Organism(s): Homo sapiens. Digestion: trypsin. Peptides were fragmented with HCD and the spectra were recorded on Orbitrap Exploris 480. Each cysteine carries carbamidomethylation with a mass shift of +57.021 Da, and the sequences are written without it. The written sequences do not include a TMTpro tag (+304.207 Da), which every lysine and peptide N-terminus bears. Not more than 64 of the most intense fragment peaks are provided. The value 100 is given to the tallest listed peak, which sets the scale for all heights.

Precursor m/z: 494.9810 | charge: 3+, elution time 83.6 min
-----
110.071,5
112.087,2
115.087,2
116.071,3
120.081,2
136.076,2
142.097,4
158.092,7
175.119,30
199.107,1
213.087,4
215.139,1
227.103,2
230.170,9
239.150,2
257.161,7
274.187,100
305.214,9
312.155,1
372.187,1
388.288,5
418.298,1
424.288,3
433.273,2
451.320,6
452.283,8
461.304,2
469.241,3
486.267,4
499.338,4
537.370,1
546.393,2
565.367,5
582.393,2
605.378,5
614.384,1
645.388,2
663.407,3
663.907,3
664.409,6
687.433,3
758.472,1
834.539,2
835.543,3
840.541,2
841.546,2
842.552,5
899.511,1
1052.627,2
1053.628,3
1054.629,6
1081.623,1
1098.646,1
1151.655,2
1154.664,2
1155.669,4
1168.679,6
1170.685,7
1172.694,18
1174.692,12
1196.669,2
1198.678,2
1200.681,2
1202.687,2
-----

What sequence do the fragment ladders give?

The 3+ precursor at m/z 494.9810 corresponds to a neutral mass of 1481.921 Da.

y series from the C-terminal end, starting value H2O + H+ (19.018):
y1 175.119: +156.101 = R
y2 274.187: +99.068 = V
y4 486.267: +212.080 = a gap that fits D + P (order open)
From the last y ion up to MH+: 996.66 = a gap, left open

Reading the b ions from the N-terminus, with a proton (1.007) as the start:
b1 452.283: +451.276 = F with the terminal +304.21
b2 565.367: +113.084 = L/I

Across the two ladders, b 565.367 to the complement of y 486.267: 432.30 = K(+304.21)

Result: FLK{212.080}VR, incomplete where a mass is shown. I and L are not distinguished.

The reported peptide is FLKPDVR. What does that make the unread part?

PD accounts for the 212.080 gap (calc. 212.080).
Calculated mass 1481.922 Da; observed 1481.921 Da.

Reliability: 0.99
Assignments: 112.087 = immonium R-NH3, 120.081 = immonium F, 158.092 = y1-NH3, 175.119 = y1, 213.087 = internal PD, 257.161 = y2-NH3, 274.187 = y2, 305.214 = whole tag, 312.155 = internal PDV, 372.187 = y3-NH3, 424.288 = a1, 452.283 = b1, 469.241 = y4-NH3, 486.267 = y4, 499.338 = b3(2+), 537.370 = a2, 546.393 = internal LK, 565.367 = b2, 605.378 = b5(2+), 645.388 = internal KPD, 758.472 = internal LKPD